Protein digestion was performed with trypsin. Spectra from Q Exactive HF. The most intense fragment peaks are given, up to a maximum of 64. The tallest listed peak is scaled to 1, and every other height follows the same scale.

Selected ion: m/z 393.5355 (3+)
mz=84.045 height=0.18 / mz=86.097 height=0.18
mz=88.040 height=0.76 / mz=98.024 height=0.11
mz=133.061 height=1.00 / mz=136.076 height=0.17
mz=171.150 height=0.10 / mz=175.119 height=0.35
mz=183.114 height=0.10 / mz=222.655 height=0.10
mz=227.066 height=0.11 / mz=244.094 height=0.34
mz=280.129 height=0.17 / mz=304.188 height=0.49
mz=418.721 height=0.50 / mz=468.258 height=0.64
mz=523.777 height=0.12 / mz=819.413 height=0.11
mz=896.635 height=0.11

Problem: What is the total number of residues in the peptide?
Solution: The peptide has 9 residues.

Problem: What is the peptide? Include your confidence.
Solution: DQVNDYLRR
Reliability: 0.99

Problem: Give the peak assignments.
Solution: imm Q-NH3 = 84.045, imm L/I = 86.097, a1 = 88.040, imm Y = 136.076, y1 = 175.119, y3++ = 222.655, b2-NH3 = 227.066, b2 = 244.094, y4++ = 304.188, y6++ = 418.721, y7++ = 468.258, y8-NH3++ = 523.777, y6-NH3 = 819.413

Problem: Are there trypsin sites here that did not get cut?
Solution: 1 (after R8).

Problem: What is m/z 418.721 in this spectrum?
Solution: m/z 418.721 represents y6++, namely the last 6 residues (NDYLRR), charge 2+.

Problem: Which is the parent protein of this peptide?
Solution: Glyceraldehyde-3-phosphate dehydrogenase (NMQ05_12475, A0ACD4B3L6, Microbacterium maritypicum), residues 388 to 396 (other genes whose proteins hold it: 2).